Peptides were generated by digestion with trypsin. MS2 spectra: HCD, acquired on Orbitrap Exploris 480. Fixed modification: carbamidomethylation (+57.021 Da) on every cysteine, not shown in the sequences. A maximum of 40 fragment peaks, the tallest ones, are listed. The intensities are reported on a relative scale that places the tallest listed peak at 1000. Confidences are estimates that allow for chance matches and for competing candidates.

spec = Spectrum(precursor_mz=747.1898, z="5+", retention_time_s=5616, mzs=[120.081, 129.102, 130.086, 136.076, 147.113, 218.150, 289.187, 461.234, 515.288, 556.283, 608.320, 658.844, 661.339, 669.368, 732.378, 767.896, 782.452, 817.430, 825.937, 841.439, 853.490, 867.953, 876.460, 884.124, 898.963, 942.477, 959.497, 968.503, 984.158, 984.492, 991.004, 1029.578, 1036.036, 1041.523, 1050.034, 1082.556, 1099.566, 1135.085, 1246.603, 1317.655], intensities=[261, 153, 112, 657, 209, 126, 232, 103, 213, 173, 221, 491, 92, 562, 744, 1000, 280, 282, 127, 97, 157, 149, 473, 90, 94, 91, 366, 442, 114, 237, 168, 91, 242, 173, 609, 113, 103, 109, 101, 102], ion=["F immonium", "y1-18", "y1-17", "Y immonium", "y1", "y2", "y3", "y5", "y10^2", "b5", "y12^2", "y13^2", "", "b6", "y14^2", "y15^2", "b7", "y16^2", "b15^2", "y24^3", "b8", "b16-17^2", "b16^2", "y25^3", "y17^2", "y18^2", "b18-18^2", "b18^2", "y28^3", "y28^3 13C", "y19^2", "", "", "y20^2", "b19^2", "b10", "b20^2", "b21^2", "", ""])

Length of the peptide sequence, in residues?
A total of 35 residues.

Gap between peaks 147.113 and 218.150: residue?
The gap equals 71.037 and corresponds to alanine (A), which has a residue mass of 71.037.

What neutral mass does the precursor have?
Using (m/z − 1.00728) × 5, the mass is 3730.913 Da.

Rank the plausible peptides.
NGRVEIIANDQGNRITPSYVAFTADGERLIGDAAK (firm, 99%)

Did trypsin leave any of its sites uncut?
Yes: after R3, R14 and R28 (3 in all).

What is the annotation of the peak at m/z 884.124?
What appears at m/z 884.124 is y25^3, namely the last 25 residues (QGNRITPSYVAFTADGERLIGDAAK), charge 3+.